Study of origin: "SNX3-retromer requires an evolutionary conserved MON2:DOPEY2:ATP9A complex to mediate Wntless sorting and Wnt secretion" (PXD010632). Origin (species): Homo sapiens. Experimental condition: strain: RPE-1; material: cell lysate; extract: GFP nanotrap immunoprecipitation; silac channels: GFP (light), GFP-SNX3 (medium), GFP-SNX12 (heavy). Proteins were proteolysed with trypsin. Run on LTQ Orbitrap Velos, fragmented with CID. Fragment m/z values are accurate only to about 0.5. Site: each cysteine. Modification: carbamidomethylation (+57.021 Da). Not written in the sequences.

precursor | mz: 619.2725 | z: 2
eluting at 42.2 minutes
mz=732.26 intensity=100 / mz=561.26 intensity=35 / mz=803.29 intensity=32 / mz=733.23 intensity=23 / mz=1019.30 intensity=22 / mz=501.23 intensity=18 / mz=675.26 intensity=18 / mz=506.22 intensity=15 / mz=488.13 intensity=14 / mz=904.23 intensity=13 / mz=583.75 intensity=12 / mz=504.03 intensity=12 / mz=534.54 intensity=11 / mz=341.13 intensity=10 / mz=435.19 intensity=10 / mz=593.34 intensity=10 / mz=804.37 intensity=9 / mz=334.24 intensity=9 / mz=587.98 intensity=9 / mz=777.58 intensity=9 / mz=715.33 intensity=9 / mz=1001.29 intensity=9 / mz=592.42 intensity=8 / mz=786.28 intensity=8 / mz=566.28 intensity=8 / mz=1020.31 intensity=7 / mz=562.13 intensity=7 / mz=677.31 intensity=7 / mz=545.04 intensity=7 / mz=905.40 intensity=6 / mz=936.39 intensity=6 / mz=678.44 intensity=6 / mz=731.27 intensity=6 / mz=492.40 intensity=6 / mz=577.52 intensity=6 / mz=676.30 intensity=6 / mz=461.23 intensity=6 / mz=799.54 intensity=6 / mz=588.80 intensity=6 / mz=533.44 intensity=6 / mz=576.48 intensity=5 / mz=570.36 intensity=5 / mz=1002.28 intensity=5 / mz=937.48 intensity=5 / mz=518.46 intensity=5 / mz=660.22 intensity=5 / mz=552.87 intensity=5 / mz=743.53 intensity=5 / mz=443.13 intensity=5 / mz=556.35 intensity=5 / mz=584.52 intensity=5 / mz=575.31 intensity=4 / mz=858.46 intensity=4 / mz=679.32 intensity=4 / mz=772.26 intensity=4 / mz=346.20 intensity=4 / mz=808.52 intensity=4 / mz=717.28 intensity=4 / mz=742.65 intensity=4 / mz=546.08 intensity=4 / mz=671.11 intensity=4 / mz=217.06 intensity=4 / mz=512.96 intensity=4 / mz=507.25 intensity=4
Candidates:
- AFDTAGNGYCR[Label:13C(6)]: very strong, 99%
PTMs: a heavy SILAC label on R11 | Calculated mass: 1236.5289 Da | Mass error: +1.2 ppm | Intensity explained: 65% | Bond coverage: 8 of 10 | From protein: Fatty acid synthase (FASN, P49327)
Matched peaks: 341.13 is y2, 561.26 is y4, 675.26 is y5, 732.26 is y6, 803.29 is y7, 904.23 is y8, 1019.30 is y9, 583.75 is y10^2, 334.24 is b3, 435.19 is b4, 506.22 is b5, 677.31 is b7, 715.33 is y6-17, 786.28 is y7-17, 1001.29 is y9-18, 501.23 is y9-18^2, 488.13 is b5-18, 660.22 is b7-17, 717.28 is b8-17, 507.25 is b5 iso1, 562.13 is y4 iso1, 676.30 is y5 iso1, 733.23 is y6 iso1, 804.37 is y7 iso1, 905.40 is y8 iso1, 1020.31 is y9 iso1